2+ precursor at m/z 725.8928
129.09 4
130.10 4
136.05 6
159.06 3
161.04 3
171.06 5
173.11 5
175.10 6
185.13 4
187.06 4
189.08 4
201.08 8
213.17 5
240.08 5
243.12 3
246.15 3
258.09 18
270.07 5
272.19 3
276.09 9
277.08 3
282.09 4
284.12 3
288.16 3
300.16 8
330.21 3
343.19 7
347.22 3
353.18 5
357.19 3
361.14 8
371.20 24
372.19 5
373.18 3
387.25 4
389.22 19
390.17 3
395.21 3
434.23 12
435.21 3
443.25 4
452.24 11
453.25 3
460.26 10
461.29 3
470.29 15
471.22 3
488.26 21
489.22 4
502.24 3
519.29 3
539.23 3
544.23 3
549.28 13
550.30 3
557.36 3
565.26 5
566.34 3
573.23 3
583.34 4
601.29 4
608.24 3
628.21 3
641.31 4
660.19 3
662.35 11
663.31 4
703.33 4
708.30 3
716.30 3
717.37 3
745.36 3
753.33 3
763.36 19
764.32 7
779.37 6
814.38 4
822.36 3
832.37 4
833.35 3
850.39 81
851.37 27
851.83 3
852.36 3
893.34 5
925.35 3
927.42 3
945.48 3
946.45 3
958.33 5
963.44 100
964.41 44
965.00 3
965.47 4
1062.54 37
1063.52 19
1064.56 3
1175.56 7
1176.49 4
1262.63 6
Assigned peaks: 175.10 is y1, 246.15 is y2, 347.22 is y3, 434.23 is y4, 549.28 is y5, 662.35 is y6, 763.36 is y7, 850.39 is y8, 963.44 is y9, 1062.54 is y10, 1175.56 is y11, 1262.63 is y12, 189.08 is b2, 276.09 is b3, 389.22 is b4, 488.26 is b5, 601.29 is b6, 745.36 is y7-H2O, 832.37 is y8-H2O, 945.48 is y9-H2O, 171.06 is b2-H2O, 258.09 is b3-H2O, 371.20 is b4-H2O, 470.29 is b5-H2O, 583.34 is b6-H2O, 161.04 is a2, 361.14 is a4, 460.26 is a5, 573.23 is a6, 390.17 is b4 iso1, 435.21 is y4 iso1, 489.22 is b5 iso1, 550.30 is y5 iso1, 663.31 is y6 iso1, 764.32 is y7 iso1, 851.37 is y8 iso1, 964.41 is y9 iso1, 1063.52 is y10 iso1, 1176.49 is y11 iso1
Possible identities:
#1 TSSLVISTLDSTAR - confident
PTMs: none
Elemental formula: C60H107N17O24
Precursor error: +2.5 ppm
Bond coverage: 12 of 13
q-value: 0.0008
Precursor neutral mass: 1449.771 Da
Order not shown by the fragments: T1-S2

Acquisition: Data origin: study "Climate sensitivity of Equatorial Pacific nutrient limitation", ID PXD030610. Sample conditions: organism: marine plankton community; material: filtered near-surface seawater particles. Enzymatic digestion was performed using trypsin. Instrument used: Orbitrap Fusion. Fragments were measured at unit resolution, so match them within 0.5 m/z.